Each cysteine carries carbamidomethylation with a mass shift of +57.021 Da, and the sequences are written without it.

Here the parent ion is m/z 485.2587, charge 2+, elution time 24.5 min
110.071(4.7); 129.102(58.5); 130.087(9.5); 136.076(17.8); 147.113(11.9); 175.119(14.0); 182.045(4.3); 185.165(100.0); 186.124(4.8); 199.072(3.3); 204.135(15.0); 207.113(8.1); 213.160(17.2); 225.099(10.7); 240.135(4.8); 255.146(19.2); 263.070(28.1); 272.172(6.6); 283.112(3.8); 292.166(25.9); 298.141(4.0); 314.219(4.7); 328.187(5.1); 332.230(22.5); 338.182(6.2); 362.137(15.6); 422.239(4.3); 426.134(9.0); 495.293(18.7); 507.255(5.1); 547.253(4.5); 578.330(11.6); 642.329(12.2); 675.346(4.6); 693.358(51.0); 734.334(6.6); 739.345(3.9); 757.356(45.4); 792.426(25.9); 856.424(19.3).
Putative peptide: IVDM(ox)YKGK 0.99
Modified residues: oxidation on M4
Chemical formula: C43H72N10O13S
Calculated monoisotopic mass: 968.5001 Da
Mass error: +2.8 ppm
Stretches of unproven order: none
Assigned peaks:
110.071(4.7) (?); 129.102(58.5) (y(1)-H2O); 130.087(9.5) (y(1)-NH3); 136.076(17.8) (Imm-Y); 147.113(11.9) (y(1)); 175.119(14.0) (?); 182.045(4.3) (?); 185.165(100.0) (a(2)); 186.124(4.8) (y(2)-H2O); 199.072(3.3) (?); 204.135(15.0) (y(2)); 207.113(8.1) (?); 213.160(17.2) (b(2)); 225.099(10.7) (?); 240.135(4.8) (?); 255.146(19.2) (?); 263.070(28.1) (int. DM(ox)); 272.172(6.6) (?); 283.112(3.8) (?); 292.166(25.9) (int. YK); 298.141(4.0) (?); 314.219(4.7) (y(3)-H2O); 328.187(5.1) (b(3)); 332.230(22.5) (y(3)); 338.182(6.2) (?); 362.137(15.6) (int. VDM(ox)); 422.239(4.3) (?); 426.134(9.0) (int. DM(ox)Y); 495.293(18.7) (y(4)); 507.255(5.1) (?); 547.253(4.5) (?); 578.330(11.6) (y(5)-CH4SO); 642.329(12.2) (y(5)); 675.346(4.6) (?); 693.358(51.0) (y(6)-CH4SO); 734.334(6.6) (?); 739.345(3.9) (y(6)-H2O); 757.356(45.4) (y(6)); 792.426(25.9) (y(7)-CH4SO); 856.424(19.3) (y(7)).

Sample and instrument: Sample origin: Homo sapiens. Sample conditions: clinical group: histologically normal; time: adult; material: rectum; extract: basic reversed-phase peptide fractionation; method: basic reversed-phase fractionation, LTQ Orbitrap Elite; fraction: 02. The peptides come from proteins digested with trypsin. Fragmentation used: HCD.